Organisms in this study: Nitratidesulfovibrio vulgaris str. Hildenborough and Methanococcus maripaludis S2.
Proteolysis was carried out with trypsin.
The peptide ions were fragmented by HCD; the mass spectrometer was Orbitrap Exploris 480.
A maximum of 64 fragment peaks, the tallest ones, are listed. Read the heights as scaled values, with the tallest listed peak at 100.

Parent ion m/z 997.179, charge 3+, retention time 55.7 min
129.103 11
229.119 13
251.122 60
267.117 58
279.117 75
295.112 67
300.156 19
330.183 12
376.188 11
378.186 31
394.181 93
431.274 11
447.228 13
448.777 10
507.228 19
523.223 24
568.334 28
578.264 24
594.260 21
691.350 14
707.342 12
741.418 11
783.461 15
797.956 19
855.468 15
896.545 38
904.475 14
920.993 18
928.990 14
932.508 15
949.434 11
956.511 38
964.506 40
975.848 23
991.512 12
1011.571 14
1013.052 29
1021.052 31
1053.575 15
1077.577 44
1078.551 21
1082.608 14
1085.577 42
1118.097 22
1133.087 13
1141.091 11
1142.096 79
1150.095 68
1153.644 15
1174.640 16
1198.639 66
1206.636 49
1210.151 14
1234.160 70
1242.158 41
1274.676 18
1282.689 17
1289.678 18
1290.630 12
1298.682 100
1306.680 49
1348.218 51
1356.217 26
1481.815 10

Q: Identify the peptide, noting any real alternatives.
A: MFVEALEEIAM[Oxidation]DIAKEAADLSKHAGRK - probable / M[Oxidation]FVEALEEIAMDIAKEAADLSKHAGRK - unlikely

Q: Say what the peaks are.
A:
mz,ion
431.27,y4
568.33,y5 +H
783.46,y7 +SK
896.55,y8 +L
448.78,y8++
1011.57,y9 +D
1082.61,y10 +A
1153.64,y11 +A
1282.69,y12 +E
1481.82,y14 +AK
741.42,y14++
797.96,y15++ +I
855.47,y16++ +D
928.99,y17++ +M[Oxidation]
964.51,y18++ +A
1021.05,y19++ +I
1085.58,y20++ +E
1150.10,y21++ +E
1206.64,y22++ +L
1242.16,y23++ +A
1306.68,y24++ +E
1356.22,y25++ +V
904.48,y25+++
279.12,b2 +MF
378.19,b3 +V
507.23,b4 +E
578.26,b5 +A
691.35,b6 +L
949.43,b8 +EE
129.10,y1-H2O
932.51,y18-CH4SO++
1053.58,y20-CH4SO++
1118.10,y21-CH4SO++
1141.09,y21-H2O++
1174.64,y22-CH4SO++
1210.15,y23-CH4SO++
1274.68,y24-CH4SO++
251.12,a2
975.85,precursor-CH4SO+++
991.51,precursor-NH3+++
229.12,internal-VE
300.16,internal-VEA
376.19,internal-FVE
447.23,internal-FVEA